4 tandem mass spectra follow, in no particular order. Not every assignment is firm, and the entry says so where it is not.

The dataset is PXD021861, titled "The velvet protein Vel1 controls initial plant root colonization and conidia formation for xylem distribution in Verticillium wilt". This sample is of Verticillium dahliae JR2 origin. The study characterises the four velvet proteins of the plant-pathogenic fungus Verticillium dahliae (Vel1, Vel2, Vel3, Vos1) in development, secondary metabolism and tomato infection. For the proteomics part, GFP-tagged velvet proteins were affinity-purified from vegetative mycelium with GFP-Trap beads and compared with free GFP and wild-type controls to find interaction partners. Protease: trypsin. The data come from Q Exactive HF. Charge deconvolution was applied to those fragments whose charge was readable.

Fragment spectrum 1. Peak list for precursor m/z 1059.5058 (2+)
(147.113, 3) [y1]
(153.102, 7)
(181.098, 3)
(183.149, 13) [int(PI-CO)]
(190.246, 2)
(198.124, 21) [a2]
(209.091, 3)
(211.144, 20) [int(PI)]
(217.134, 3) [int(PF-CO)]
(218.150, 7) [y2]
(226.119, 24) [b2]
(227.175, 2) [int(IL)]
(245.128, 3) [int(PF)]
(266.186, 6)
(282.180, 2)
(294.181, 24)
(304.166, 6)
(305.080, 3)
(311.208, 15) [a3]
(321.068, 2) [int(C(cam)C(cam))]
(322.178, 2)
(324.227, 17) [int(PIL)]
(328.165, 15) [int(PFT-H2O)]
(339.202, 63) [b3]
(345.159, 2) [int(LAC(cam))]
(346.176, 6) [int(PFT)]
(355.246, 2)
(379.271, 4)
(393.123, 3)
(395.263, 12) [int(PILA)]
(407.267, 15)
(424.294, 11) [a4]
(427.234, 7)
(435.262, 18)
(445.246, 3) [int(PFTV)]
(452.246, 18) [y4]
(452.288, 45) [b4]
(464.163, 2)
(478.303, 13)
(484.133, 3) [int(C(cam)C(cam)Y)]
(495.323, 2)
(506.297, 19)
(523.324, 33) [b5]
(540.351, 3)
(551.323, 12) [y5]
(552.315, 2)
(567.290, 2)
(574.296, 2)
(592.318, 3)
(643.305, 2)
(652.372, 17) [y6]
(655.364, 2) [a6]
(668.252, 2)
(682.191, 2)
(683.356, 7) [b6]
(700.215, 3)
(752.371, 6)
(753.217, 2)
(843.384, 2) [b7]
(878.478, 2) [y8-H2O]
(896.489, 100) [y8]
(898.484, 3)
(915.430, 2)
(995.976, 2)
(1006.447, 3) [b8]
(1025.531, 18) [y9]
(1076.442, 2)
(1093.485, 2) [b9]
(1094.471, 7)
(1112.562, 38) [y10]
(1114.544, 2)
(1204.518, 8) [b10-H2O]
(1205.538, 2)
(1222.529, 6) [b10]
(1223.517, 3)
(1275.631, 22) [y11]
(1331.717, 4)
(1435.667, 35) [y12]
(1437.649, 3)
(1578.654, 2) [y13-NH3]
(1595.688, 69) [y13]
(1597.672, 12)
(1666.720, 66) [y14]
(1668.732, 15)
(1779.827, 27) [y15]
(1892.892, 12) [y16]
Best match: (cam)-APILAC(cam)C(cam)YSEPFTVFSAK
Posterior probability: 0.55

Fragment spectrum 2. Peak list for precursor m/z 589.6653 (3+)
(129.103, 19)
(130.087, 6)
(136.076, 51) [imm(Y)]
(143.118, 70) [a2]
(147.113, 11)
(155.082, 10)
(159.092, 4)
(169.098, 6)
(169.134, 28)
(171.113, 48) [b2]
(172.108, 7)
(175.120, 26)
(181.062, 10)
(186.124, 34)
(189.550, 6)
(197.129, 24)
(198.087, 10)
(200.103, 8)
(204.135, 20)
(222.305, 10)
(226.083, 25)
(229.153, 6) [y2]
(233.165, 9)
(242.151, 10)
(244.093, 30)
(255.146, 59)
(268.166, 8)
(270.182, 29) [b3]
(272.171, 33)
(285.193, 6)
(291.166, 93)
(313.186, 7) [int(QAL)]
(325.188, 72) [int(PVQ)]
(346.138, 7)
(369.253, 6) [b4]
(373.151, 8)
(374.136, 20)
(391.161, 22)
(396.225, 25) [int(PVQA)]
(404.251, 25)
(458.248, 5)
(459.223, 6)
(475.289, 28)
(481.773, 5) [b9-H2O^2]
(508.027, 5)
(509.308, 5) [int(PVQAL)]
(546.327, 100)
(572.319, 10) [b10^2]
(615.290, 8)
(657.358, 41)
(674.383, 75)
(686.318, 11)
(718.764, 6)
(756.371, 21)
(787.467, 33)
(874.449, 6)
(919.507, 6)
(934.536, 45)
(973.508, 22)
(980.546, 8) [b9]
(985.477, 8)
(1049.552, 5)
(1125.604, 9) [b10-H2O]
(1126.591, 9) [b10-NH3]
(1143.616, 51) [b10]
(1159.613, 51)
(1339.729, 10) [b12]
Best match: AVVVK(cam)PNQSYPVQALP
Posterior probability: 0.35

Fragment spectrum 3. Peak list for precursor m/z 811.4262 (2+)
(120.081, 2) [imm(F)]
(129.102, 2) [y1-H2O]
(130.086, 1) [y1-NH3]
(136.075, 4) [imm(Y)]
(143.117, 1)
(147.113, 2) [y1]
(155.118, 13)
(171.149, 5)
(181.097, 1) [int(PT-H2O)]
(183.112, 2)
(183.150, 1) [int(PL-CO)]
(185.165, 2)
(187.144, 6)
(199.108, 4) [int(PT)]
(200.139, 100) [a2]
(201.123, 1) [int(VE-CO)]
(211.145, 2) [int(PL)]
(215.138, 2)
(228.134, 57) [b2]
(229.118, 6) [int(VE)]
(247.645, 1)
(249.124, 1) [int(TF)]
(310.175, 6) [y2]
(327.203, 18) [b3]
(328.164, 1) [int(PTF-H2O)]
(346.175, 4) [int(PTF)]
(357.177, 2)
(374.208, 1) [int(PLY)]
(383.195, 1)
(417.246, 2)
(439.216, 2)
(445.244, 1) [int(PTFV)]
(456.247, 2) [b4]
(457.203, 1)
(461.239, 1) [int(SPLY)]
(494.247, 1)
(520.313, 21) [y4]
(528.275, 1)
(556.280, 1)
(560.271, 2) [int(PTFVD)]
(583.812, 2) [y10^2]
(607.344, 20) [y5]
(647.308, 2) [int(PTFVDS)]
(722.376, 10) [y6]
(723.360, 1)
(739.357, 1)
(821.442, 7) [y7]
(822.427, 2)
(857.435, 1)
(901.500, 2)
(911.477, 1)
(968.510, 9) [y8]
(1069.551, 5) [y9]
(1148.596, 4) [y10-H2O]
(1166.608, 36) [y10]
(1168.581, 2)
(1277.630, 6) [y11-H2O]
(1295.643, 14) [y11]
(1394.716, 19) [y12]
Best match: (cam)-GIVEPTFVDSPLYK
Posterior probability: 0.65

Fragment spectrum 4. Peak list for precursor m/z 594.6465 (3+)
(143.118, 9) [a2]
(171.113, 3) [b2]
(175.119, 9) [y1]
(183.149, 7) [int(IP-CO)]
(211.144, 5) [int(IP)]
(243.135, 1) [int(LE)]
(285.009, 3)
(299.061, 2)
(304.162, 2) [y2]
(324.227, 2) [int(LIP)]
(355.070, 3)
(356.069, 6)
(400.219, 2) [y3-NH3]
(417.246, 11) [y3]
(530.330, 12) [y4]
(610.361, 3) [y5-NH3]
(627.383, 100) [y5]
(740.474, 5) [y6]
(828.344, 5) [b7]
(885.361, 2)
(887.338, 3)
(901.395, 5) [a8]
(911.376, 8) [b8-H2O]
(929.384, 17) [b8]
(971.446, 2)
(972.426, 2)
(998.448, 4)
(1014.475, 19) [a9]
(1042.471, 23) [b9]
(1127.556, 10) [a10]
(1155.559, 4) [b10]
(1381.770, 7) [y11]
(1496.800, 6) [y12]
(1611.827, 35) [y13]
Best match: AVDDYIETLIPLLER with a sodium ion in place of a proton (+21.982 Da); the site is not settled
Posterior probability: 0.90